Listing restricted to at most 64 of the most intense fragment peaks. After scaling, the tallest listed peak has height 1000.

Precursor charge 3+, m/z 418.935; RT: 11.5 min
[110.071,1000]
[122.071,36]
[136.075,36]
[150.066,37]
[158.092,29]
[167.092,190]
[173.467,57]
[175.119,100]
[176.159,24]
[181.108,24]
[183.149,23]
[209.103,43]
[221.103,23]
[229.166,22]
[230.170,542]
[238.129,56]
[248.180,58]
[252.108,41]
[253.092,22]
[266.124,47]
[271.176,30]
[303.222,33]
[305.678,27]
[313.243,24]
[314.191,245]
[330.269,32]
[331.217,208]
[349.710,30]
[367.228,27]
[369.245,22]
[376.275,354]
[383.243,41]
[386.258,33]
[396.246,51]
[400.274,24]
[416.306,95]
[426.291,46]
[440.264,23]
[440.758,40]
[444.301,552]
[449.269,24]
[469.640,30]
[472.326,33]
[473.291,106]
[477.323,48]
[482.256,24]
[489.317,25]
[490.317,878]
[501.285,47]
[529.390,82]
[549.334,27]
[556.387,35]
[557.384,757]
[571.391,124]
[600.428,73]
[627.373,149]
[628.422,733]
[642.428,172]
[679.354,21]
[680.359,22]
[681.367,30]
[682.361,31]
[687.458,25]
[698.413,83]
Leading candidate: (tmt)-TILAHNK(tmt)
How sure: 99%
Elemental formula: C51[13C]8H101N13[15N]2O14 | Explained intensity: 78% | Bonds covered: 6 of 6 | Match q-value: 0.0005 | Neutral mass: 1253.783 Da | Residues the ladder does not order: none
Peaks accounted for:
m/z 110.071: imm. H
m/z 181.108: int. AH-CO
m/z 209.103: int. AH
m/z 230.170: whole tag
m/z 252.108: int. HN
m/z 303.222: a1
m/z 305.678: y3-NH3++
m/z 314.191: y3++
m/z 331.217: b1
m/z 349.710: y4++
m/z 376.275: y1
m/z 383.243: b5++
m/z 416.306: a2
m/z 426.291: b2-H2O
m/z 440.264: b6++
m/z 444.301: b2
m/z 473.291: y2-NH3
m/z 490.317: y2
m/z 529.390: a3
m/z 557.384: b3
m/z 600.428: a4
m/z 627.373: y3
m/z 628.422: b4
m/z 698.413: y4

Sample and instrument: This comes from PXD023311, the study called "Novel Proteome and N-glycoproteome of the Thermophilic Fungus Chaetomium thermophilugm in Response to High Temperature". The sample is from Thermochaetoides thermophila. Sample conditions: strain: CGMCC 3.17990; material: mycelium; medium: CCM medium; time: 3 days growth; temperature: 30, 50 and 55 °C mixed in one TMT set; fraction: 5. Digestion: trypsin. These are HCD spectra acquired on Q Exactive Plus.